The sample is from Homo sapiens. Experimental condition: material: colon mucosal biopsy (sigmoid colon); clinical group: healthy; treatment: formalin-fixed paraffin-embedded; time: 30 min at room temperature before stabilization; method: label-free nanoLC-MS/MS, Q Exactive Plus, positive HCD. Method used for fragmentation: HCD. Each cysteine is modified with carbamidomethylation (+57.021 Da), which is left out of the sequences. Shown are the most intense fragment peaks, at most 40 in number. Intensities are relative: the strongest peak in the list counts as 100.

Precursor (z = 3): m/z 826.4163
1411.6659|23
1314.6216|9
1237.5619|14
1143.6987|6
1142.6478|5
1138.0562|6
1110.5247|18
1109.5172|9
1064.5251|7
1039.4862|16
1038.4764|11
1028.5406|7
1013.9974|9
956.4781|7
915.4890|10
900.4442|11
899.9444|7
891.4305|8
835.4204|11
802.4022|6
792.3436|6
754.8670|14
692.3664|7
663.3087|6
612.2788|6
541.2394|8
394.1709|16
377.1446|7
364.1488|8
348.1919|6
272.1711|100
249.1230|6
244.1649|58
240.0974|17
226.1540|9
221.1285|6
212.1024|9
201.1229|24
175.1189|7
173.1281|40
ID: RSVWVARN(deam)PPGFAFVEFEDPR
ID confidence: fair
Other possibilities: RSVWVARNPPGFAFVEFEDPR as its M+1 isotope, speculative
Either deamidation, or the instrument picked a heavier isotope.
From protein: Serine/arginine-rich splicing factor 3 (SRSF3, P84103)
Measured neutral mass: 2476.227 Da
Ion assignments under the best match: 175.1189 [y1], 272.1711 [y2], 663.3087 [y5], 792.3436 [y6], 891.4305 [y7], 1038.4764 [y8], 1109.5172 [y9]